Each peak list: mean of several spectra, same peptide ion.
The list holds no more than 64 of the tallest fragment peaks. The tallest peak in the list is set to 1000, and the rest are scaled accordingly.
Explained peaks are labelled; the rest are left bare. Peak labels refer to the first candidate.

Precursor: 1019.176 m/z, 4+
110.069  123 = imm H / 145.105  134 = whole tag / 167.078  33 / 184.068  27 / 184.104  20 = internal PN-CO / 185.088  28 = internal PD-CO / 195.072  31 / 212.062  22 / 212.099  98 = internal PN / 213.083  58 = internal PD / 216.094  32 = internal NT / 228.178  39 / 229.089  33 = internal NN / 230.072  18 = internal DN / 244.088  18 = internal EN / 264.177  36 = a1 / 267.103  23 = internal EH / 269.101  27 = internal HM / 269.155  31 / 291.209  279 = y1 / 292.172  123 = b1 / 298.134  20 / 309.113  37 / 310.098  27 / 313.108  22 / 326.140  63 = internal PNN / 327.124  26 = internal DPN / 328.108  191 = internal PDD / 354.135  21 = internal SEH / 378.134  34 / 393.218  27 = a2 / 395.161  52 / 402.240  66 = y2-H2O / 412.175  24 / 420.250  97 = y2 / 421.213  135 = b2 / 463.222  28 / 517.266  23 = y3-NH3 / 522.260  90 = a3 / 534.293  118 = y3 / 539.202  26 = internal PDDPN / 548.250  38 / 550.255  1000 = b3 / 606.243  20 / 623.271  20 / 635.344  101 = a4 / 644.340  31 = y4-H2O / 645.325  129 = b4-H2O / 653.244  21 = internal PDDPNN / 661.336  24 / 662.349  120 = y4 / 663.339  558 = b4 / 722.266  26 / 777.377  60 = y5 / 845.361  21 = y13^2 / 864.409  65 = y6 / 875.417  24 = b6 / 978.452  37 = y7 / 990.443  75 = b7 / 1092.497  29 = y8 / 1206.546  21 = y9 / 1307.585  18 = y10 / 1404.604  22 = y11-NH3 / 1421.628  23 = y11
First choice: (itraq4)-FEEIPDDPNNS(ph)LDNTENSEHMNTNNNSDQNEK(itraq4), 45% or (itraq4)-FEEIPDDPNNSLDNTENS(ph)EHMNTNNNSDQNEK(itraq4), 35% or (itraq4)-FEEIPDDPNNSLDNT(ph)ENSEHMNTNNNSDQNEK(itraq4), 20%
The fragments leave the site open.

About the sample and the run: Sampled organism(s): Plasmodium falciparum. Fragmentation: HCD.